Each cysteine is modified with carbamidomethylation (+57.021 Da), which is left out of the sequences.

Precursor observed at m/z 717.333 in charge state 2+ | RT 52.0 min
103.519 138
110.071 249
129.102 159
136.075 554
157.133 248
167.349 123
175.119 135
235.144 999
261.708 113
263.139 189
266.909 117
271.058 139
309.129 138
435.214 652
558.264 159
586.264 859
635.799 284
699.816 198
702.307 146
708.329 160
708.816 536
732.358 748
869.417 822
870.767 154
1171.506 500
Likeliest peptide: YVGNMHGNEVTGR
P(correct): 0.90
Runners-up: none
Formula: C59H92N20O20S | Theoretical neutral mass: 1432.6517 Da | Explained intensity: 82% | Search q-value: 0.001 | Residues the ladder does not order: G3-M5, G7-G12
Annotation:
  175.119 y1
  732.358 y7
  869.417 y8
  435.214 y8++
  1171.506 y11
  586.264 y11++
  635.799 y12++
  263.139 b2
  702.307 b6
  235.144 a2
  708.329 precursor-H2O++
  708.816 precursor-NH3++
  309.129 int HGN
  110.071 imm. H
  136.075 imm. Y

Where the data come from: Sample species: Trichoplax sp. H2. Experimental condition: material: whole animals. The peptides come from proteins digested with trypsin. Run on Q Exactive, fragmented with HCD.